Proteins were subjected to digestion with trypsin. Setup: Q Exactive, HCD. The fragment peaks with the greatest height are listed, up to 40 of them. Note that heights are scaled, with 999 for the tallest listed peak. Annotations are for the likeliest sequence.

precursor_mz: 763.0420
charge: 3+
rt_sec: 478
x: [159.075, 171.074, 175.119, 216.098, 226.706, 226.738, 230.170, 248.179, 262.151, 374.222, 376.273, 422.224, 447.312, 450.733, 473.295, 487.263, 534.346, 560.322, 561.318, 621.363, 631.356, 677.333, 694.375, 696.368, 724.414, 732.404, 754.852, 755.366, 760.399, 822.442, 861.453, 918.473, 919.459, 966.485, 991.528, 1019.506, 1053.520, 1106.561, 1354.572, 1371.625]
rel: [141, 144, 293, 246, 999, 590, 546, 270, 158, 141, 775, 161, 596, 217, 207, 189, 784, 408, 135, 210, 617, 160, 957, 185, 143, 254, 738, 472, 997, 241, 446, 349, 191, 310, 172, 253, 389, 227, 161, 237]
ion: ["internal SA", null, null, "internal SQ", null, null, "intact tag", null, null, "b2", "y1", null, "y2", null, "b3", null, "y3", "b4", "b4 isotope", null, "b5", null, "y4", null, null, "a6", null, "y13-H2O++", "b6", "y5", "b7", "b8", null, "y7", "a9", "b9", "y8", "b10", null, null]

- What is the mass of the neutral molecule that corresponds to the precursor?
  2286.104 Da, calculated as (m/z − 1.00728) × 3.

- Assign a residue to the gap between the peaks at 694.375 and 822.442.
  For a gap of 128.067, the match is glutamine (Q), with residue mass 128.059.

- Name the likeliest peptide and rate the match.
  (tmt)-GSVSAETGTSQSGSQC(cam)SAK(tmt), 99%